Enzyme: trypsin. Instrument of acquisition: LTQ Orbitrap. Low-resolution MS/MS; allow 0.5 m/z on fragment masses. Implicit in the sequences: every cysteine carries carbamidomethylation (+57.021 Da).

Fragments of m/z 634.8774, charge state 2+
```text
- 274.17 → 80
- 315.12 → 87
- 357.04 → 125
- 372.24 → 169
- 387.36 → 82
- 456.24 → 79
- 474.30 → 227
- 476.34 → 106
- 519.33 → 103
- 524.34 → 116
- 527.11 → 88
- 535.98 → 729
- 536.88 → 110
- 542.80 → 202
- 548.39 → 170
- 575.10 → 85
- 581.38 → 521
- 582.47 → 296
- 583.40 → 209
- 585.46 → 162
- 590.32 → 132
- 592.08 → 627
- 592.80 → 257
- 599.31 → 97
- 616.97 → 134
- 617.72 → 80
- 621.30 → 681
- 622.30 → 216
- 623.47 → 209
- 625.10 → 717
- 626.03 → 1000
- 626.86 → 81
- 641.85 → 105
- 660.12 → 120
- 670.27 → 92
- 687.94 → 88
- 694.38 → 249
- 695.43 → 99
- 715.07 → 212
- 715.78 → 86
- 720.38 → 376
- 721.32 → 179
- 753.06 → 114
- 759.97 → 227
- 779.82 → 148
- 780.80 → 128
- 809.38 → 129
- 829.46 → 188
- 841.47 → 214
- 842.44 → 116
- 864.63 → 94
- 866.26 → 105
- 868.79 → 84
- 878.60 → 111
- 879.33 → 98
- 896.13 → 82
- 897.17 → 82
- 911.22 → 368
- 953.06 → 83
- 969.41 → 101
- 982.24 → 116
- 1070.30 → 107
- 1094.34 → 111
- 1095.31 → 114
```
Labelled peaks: 274.17 [y2 +VR] | 387.36 [y3 +I] | 524.34 [y4 +H] | 581.38 [y5 +G] | 694.38 [y6 +L] | 841.47 [y7 +F] | 969.41 [y8 +Q] | 535.98 [y9²⁺ +T] | 585.46 [y10²⁺ +V] | 575.10 [b5] | 670.27 [b6-H2O] | 626.03 [precursor-H2O²⁺] | 695.43 [y6 iso1] | 842.44 [y7 iso1]
Ranked matches:
- VVTQFLGHIVR (0.99)
Modified residues: none | Formula: C59H97N17O14 | Theoretical neutral mass: 1267.7401 Da | Error: +0.1 ppm | Backbone bonds with an ion: 9 of 10 | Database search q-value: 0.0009